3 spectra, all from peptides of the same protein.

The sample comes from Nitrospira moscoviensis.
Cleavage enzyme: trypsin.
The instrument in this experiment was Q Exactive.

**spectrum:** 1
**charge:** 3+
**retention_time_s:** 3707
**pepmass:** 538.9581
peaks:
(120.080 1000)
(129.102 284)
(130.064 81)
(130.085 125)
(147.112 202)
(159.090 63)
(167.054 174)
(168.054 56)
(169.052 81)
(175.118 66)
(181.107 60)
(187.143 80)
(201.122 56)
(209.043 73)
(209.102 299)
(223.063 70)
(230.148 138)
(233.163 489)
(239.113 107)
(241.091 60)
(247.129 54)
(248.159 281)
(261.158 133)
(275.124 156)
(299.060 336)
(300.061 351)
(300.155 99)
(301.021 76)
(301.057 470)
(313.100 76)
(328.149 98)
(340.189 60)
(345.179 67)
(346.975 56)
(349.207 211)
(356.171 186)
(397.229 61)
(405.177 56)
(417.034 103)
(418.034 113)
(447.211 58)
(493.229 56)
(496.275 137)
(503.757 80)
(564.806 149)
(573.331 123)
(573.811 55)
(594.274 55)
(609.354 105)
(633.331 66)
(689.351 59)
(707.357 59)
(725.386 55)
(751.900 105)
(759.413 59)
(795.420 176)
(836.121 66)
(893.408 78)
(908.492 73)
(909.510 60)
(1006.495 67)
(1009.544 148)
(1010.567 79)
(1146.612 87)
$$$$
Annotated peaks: 147.112: y1, 248.159: y2, 349.207: y3, 496.275: y4, 609.354: y5, 795.420: y7, 908.492: y8, 1009.544: y9, 1146.612: y10, 573.811: y10²⁺, 261.158: b2, 707.357: b6, 1006.495: b9, 503.757: b9²⁺, 129.102: y1-H2O, 130.085: y1-NH3, 230.148: y2-H2O, 564.806: y10-H2O²⁺, 633.331: y11-H2O²⁺, 689.351: b6-H2O, 345.179: b6-H2O²⁺, 233.163: a2, 181.107: int. AH-CO, 209.102: int. AH, 239.113: int. HT, 247.129: int. HH-CO, 275.124: int. HH, 300.155: int. IAD, 356.171: int. FAH, 493.229: int. FAHH, 120.080: F immonium
Peptide matches:
1) IFAHHTIADLFTTK: 99%

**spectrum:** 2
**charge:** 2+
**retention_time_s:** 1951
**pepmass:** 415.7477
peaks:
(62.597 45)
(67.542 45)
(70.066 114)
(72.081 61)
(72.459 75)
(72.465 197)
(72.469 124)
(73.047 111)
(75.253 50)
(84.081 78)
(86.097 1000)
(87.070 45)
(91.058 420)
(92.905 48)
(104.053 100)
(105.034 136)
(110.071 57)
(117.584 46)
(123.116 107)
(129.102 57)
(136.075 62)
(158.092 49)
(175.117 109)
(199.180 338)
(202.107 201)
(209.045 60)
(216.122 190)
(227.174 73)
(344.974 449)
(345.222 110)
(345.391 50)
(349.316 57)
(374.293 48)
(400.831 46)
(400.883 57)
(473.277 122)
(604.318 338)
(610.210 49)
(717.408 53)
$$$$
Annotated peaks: 175.117: y1, 345.222: y3, 473.277: y4, 604.318: y5, 717.408: y6, 227.174: b2, 158.092: y1-NH3, 199.180: a2, 72.081: V immonium, 86.097: L/I immonium, 104.053: M immonium
Peptide matches:
1) LLMQVAR: 99%

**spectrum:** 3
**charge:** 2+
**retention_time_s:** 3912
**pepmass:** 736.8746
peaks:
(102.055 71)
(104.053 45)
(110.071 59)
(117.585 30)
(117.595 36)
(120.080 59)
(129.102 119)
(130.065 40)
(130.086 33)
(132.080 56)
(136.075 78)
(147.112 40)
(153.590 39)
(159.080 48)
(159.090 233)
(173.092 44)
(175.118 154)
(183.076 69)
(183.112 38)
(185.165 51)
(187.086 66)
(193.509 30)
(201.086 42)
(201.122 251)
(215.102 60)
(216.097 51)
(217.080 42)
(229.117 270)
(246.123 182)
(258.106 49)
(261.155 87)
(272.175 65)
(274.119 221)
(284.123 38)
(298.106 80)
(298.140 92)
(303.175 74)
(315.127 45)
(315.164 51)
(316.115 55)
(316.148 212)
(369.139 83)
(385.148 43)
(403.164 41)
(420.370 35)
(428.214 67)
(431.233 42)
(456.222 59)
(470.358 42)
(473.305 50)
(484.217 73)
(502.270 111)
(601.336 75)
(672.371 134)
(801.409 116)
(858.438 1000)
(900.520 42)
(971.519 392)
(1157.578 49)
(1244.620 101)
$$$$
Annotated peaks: 175.118: y1, 303.175: y3, 431.233: y4, 502.270: y5, 601.336: y6, 672.371: y7, 801.409: y8, 858.438: y9, 971.519: y10, 1244.620: y12, 229.117: b2, 316.148: b3, 298.140: b3-H2O, 484.217: b4-H2O, 201.122: a2, 173.092: int. EA-CO, 183.076: int. EA-H2O, 201.086: int. EA, 217.080: int. ES, 246.123: int. SW-CO, 258.106: int. GEA, 274.119: int. SW, 102.055: E immonium, 159.090: W immonium
Peptide matches:
1) VESWIGEAVAQGAR: 99%

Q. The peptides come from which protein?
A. NAD-dependent aldehyde dehydrogenase (NITMOv2_4299, A0A0K2GIB6).

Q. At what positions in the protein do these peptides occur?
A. IFAHHTIADLFTTK (288-301), LLMQVAR (302-308), VESWIGEAVAQGAR (333-346).

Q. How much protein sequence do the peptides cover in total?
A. They cover 7% of the protein, 35 of its 480 residues.